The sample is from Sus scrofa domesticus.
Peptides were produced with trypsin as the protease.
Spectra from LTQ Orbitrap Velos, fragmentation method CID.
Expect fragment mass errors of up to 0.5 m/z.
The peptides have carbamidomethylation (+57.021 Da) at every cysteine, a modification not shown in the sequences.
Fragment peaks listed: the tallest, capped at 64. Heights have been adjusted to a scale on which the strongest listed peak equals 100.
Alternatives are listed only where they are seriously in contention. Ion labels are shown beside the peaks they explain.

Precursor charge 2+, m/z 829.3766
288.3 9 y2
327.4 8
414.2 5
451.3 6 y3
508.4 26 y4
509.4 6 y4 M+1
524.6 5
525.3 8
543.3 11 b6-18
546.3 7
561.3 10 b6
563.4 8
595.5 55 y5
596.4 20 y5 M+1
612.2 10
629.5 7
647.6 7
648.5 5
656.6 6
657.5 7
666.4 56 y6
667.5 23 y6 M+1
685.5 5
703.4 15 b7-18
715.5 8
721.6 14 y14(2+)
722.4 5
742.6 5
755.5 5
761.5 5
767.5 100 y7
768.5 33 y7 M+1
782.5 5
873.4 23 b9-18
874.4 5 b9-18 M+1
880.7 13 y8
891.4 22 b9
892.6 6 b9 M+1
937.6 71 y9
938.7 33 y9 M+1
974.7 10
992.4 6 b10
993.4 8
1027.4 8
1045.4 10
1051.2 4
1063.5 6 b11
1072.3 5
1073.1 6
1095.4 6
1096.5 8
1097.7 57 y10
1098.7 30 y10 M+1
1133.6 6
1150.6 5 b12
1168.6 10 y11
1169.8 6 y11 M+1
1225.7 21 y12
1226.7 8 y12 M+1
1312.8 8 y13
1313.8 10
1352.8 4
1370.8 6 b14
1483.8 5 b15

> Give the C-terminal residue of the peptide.
R, arginine.

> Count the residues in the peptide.
Number of residues: 16.

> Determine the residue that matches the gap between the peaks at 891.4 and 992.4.
Between the peaks lies a gap of 101.0, matching threonine (T), for which the residue mass is 101.0.

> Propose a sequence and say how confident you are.
TDESGACGLTASGYIR (confidence 99%)

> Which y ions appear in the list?
y2, y3, y4, y5, y6, y7, y8, y9, y10, y11, y12, y13 and y14.

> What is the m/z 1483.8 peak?
The peak at m/z 1483.8 belongs to b15, i.e. the first 15 residues (TDESGACGLTASGYI), charge 1+.